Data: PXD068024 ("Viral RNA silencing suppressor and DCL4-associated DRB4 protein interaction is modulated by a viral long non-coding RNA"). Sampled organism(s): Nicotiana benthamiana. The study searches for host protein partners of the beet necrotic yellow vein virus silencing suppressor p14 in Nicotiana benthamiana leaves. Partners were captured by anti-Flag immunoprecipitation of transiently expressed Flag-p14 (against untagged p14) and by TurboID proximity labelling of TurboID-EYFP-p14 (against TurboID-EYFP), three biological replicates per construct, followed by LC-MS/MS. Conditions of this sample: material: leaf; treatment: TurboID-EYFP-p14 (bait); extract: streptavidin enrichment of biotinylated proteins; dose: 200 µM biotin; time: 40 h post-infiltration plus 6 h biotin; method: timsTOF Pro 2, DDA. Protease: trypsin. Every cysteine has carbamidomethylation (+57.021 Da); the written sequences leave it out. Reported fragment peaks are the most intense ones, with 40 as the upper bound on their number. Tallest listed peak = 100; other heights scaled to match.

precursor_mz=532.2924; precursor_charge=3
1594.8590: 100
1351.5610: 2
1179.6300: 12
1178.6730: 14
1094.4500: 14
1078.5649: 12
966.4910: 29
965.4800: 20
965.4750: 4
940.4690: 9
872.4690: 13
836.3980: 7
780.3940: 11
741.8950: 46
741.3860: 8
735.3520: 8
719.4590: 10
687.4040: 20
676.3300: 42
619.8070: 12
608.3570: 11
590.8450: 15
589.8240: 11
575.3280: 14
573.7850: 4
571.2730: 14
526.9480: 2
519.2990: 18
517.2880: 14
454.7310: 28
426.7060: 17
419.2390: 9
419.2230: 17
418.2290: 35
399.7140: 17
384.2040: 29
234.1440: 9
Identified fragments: 234.1440: y2, 399.7140: y8-NH3++, 418.2290: y4, 454.7310: b8++, 517.2880: y5, 608.3570: b5, 619.8070: y12-NH3++, 676.3300: y13-NH3++, 687.4040: y7, 741.3860: y14++, 780.3940: b7, 872.4690: y9, 965.4800: b9, 1078.5649: b10, 1594.8590: parent
Proposed sequence: ILLHMN[+0.9840]GQGLVPSSK - 0.95
Modifications: deamidation on N6 | Chemical formula: C70H119N19O21S | Calculated monoisotopic mass: 1593.8549 Da | Share of listed intensity explained: 54% | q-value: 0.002 | Residues whose order the peaks leave open: L2-M5, P12-S13, S14-K15